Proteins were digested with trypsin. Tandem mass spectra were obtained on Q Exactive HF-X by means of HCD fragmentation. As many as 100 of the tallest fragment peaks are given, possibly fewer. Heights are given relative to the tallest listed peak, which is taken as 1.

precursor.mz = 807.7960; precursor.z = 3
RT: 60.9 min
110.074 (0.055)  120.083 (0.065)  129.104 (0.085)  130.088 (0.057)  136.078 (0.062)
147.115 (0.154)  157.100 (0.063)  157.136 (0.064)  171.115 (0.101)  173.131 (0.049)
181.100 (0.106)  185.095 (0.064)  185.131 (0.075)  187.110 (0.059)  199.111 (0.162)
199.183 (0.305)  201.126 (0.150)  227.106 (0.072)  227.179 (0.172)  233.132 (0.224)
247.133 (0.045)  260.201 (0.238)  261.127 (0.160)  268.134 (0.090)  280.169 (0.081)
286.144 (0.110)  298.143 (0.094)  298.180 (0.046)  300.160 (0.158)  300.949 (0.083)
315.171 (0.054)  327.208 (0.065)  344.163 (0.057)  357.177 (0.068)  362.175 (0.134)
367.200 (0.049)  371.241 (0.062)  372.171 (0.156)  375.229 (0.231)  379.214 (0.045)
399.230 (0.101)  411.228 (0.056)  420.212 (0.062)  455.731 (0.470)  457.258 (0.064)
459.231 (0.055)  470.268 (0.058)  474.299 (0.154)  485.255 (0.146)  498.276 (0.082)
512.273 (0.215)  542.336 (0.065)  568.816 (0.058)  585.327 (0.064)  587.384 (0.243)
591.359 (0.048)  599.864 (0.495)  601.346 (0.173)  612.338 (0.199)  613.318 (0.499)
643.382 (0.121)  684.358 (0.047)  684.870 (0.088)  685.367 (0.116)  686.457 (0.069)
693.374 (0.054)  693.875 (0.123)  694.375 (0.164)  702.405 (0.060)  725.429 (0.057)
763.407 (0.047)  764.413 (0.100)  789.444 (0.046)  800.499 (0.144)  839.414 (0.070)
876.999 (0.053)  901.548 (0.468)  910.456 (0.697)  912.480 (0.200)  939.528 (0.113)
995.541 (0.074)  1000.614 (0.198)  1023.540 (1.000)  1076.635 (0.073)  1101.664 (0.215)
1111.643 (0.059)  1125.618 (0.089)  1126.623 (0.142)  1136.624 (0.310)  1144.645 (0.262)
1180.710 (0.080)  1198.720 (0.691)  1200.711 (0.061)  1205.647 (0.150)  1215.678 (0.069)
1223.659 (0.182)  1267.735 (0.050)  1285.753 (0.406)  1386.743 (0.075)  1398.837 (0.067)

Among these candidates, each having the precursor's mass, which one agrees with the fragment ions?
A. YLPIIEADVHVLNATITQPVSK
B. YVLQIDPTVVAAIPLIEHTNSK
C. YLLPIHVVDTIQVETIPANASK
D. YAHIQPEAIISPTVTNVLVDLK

D, i.e. YAHIQPEAIISPTVTNVLVDLK. Matched b and y ions: 1 for A, 1 for B, 1 for C and 27 for D.

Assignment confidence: 99%
Interpreted peaks:
mz,ion
147.115,y1 +K
260.201,y2 +L
375.229,y3 +D
474.299,y4 +V
587.384,y5 +L
686.457,y6 +V
800.499,y7 +N
901.548,y8 +T
1000.614,y9 +V
1101.664,y10 +T
1198.720,y11 +P
599.864,y11^2
1285.753,y12 +S
643.382,y12^2
1398.837,y13 +I
372.171,b3 +YAH
485.255,b4 +I
613.318,b5 +Q
839.414,b7 +PE
420.212,b7^2
910.456,b8 +A
455.731,b8^2
1023.540,b9 +I
512.273,b9^2
1136.624,b10 +I
568.816,b10^2
1223.659,b11 +S
612.338,b11^2
129.104,y1-H2O
130.088,y1-NH3
542.336,y10-H2O^2
1180.710,y11-H2O
1267.735,y12-H2O
1205.647,b11-H2O
585.327,a5
995.541,a9
157.100,internal SP-CO
157.136,internal AI-CO
171.115,internal PT-CO
173.131,internal IS-CO
181.100,internal PT-H2O
185.095,internal SP
185.131,internal AI
199.111,internal PT
199.183,internal II-CO
201.126,internal IS
227.106,internal PE
227.179,internal II
268.134,internal SPT-H2O
280.169,internal ISP-H2O
286.144,internal SPT
298.143,internal PEA
298.180,internal ISP
315.171,internal VTN
327.208,internal NVL
379.214,internal HIQ
399.230,internal ISPT
411.228,internal PEAI
110.074,H immonium
136.078,Y immonium